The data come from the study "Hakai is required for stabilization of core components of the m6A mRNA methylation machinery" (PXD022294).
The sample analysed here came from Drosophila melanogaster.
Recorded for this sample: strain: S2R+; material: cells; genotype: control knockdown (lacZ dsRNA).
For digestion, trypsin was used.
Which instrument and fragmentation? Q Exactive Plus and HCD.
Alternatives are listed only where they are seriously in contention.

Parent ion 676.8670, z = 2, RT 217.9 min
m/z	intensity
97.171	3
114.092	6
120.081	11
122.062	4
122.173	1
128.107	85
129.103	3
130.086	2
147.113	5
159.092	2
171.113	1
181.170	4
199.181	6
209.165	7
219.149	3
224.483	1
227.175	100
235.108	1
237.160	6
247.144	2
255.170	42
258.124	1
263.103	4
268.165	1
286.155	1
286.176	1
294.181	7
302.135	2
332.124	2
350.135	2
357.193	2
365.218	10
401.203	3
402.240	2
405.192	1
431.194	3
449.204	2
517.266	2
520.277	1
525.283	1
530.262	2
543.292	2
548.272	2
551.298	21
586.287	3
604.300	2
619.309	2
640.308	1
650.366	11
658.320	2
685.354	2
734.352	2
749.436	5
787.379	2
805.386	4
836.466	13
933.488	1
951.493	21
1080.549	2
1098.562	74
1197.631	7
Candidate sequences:
  [Acetyl]-LVFDSVVWAFK [favoured, 80%]
Marked peaks: 227.175: a2, 128.107: a1, 1098.562: y9, 255.170: b2, 551.298: y4, 951.493: y8, 836.466: y7, 120.081: Imm-F, 650.366: y5, 365.218: y3, 294.181: y2, 1197.631: y10, 237.160: b2-H2O, 147.113: y1, 749.436: y6, 263.103: internal-FD, 401.203: internal-DSVV, 129.103: y1-H2O, 219.149: internal-VF-CO, 586.287: b5-H2O, 350.135: internal-FDS, 604.300: b5, 402.240: b3, 685.354: b6-H2O, 517.266: b4, 159.092: Imm-W, 357.193: internal-VWA, 302.135: internal-DSV, 332.124: internal-FDS-H2O, 1080.549: y9-H2O, 247.144: internal-VF, 449.204: internal-VFDS, 130.086: y1-NH3, 235.108: internal-FD-CO, 258.124: internal-WA, 286.176: internal-SVV, 286.155: internal-VW, 268.165: internal-SVV-H2O, 405.192: internal-WAF, 933.488: y8-H2O